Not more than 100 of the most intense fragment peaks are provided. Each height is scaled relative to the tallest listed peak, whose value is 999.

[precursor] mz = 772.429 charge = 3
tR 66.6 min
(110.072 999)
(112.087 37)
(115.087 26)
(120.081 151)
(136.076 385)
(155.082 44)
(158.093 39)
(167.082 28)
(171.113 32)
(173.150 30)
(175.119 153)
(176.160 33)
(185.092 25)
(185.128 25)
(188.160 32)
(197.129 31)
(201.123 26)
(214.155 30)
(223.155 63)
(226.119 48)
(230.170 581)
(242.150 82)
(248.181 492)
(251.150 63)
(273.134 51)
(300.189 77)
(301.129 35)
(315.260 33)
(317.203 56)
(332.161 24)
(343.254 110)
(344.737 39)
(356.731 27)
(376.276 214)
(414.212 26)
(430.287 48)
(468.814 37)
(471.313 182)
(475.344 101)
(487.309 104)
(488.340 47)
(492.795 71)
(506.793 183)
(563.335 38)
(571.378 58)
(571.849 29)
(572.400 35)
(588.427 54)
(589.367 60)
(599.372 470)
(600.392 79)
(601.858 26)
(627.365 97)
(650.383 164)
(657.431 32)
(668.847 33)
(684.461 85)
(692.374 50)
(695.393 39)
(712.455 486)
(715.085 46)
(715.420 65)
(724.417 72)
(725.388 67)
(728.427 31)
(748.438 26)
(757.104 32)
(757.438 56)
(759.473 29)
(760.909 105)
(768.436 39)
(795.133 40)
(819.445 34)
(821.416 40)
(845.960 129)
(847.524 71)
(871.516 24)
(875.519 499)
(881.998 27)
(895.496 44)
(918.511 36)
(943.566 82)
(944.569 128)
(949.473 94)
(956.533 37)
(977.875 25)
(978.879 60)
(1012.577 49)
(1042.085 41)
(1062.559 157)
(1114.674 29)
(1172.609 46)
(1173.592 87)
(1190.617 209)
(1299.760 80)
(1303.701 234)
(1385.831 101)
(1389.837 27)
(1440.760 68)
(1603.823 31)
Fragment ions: 110.07 imm. H; 112.09 imm. R-NH3; 120.08 imm. F; 136.08 imm. Y; 167.08 internal-PS-H2O; 185.09 internal-PS; 214.16 internal-QI-CO; 223.16 internal-HL-CO; 230.17 tag ion; 242.15 internal-QI; 251.15 internal-HL; 273.13 internal-YH-CO; 301.13 internal-YH; 315.26 a1; 332.16 internal-PSF; 343.25 b1; 414.21 internal-IYH; 471.31 b2; 506.79 b6 2+; 563.34 b7 2+; 571.38 a3; 599.37 b3; 627.37 b8 2+; 684.46 a4; 692.37 y6; 712.46 b4; 821.42 y7; 847.52 a5; 875.52 b5; 882.00 b12-NH3 2+; 949.47 y8; 1012.58 b6; 1062.56 y9; 1172.61 y10-H2O; 1173.59 y10-NH3; 1190.62 y10; 1303.70 y11; 1440.76 y12; 1603.82 y13
Best hit: (tmt)-LQQIYHLQLQERPSFVS
Posterior probability: 99%
Other candidates: none found
Calculated mass: 2314.2637 Da; Share of listed intensity explained: 61%; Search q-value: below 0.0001; Observed mass: 2314.265 Da; Order not shown by the fragments: R12-S17
Probable second peptide in the scan: (tmt)-SLGLPEEIVK(tmt)/2 at m/z 771.98, with 376.28 y1; 430.29 b2; 475.34 y2; 487.31 b3; 588.43 y3; 600.39 b4; 943.57 y6

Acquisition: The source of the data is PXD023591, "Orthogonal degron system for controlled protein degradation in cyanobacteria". Source organism: Synechococcus elongatus PCC 7942 = FACHB-805. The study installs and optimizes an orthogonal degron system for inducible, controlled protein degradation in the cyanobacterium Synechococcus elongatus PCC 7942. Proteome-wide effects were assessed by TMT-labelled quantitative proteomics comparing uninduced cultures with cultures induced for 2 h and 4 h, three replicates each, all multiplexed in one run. The sample: strain: PCC 7942; method: TMT labelling, nanoLC-MS/MS Q Exactive HF-X, HCD DDA; mixed conditions: uninduced, 2 h induced, 4 h induced degron system (3 replicates each). The sample was digested using trypsin.